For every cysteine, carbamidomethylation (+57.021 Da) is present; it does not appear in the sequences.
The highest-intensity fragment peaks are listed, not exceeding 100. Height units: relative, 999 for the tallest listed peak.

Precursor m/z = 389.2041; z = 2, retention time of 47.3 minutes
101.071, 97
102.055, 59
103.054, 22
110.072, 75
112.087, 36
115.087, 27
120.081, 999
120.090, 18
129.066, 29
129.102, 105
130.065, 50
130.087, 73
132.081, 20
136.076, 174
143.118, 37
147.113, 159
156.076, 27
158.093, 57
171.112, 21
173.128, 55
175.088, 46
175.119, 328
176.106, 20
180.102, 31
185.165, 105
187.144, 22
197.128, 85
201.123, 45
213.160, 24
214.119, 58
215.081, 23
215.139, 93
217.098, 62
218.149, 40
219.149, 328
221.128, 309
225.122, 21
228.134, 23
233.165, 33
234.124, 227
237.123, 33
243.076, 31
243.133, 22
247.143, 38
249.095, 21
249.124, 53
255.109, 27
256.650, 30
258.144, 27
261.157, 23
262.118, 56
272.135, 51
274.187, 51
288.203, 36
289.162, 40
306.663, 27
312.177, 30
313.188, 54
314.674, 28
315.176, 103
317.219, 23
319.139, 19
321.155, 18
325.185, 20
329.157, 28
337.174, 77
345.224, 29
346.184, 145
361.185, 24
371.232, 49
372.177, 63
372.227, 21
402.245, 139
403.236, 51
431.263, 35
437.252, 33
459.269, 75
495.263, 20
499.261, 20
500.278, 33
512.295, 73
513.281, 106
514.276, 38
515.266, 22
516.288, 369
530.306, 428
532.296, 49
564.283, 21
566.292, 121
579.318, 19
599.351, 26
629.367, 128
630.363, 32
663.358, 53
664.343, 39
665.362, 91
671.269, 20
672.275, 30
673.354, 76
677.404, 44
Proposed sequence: NFGIGNR
Confidence: 98%
Modifications: none
Share of listed intensity explained: 33%
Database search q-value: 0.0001
Peaks accounted for:
| m/z | ion |
|---|---|
| 175.119 | y1 |
| 289.162 | y2 |
| 346.184 | y3 |
| 459.269 | y4 |
| 516.288 | y5 |
| 663.358 | y6 |
| 262.118 | b2 |
| 319.139 | b3 |
| 158.093 | y1-NH3 |
| 272.135 | y2-NH3 |
| 329.157 | y3-NH3 |
| 499.261 | y5-NH3 |
| 234.124 | a2 |
| 228.134 | int. GIG |
| 112.087 | imm R-NH3 |
| 120.081 | imm F |

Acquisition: Protein digestion was performed with trypsin. Acquired with HCD fragmentation.